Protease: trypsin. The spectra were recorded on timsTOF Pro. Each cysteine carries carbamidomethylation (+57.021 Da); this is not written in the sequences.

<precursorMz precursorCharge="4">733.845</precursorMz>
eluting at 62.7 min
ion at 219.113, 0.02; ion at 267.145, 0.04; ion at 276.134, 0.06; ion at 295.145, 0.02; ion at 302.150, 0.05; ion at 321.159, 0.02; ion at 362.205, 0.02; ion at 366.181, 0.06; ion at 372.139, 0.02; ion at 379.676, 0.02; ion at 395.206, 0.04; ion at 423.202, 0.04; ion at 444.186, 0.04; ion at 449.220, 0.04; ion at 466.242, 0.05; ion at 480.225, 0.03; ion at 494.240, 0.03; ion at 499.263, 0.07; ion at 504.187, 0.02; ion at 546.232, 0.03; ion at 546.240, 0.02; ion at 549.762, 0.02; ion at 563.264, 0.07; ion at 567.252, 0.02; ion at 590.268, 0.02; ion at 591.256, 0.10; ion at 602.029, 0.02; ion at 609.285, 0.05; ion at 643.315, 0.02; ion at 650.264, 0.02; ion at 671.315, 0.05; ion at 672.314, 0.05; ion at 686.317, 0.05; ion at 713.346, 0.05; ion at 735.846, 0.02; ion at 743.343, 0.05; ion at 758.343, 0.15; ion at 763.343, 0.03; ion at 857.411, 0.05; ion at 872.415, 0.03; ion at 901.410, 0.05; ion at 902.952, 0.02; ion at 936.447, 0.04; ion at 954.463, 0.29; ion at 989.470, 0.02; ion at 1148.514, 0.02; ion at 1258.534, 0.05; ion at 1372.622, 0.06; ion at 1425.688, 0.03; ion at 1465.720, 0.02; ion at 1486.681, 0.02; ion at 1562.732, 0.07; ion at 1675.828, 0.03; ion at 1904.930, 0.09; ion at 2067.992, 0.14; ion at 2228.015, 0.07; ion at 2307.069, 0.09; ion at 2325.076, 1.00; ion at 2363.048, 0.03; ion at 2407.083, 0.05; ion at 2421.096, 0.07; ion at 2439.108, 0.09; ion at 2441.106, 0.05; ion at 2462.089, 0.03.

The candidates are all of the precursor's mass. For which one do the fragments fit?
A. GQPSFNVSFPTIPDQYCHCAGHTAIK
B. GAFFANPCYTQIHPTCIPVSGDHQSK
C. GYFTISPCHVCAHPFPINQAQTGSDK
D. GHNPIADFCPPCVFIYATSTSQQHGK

Choose B, GAFFANPCYTQIHPTCIPVSGDHQSK.

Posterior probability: 99%
Identified fragments:
y3 +QSK 362.205
y4 +H 499.263
y6 +GD 671.315
y7 +S 758.343
y7(2+) 379.676
y8 +V 857.411
y9 +P 954.463
y13 1425.688
y13(2+) 713.346
y14 +H 1562.732
y15 +I 1675.828
y17 +TQ 1904.930
y18 +Y 2067.992
y19 +C 2228.015
y19(3+) 743.343
y20 +P 2325.076
y21 +N 2439.108
b3 +GAF 276.134
b4 +F 423.202
b5 +A 494.240
y9-H2O 936.447
y20-H2O 2307.069
y21-H2O 2421.096
b6-H2O 590.268
b6-NH3 591.256
a4 395.206
a5 466.242
AF internal 219.113
FF internal 295.145
AFF internal 366.181
FFAN internal 480.225
PCYTQ internal 650.264
PCYTQI internal 763.343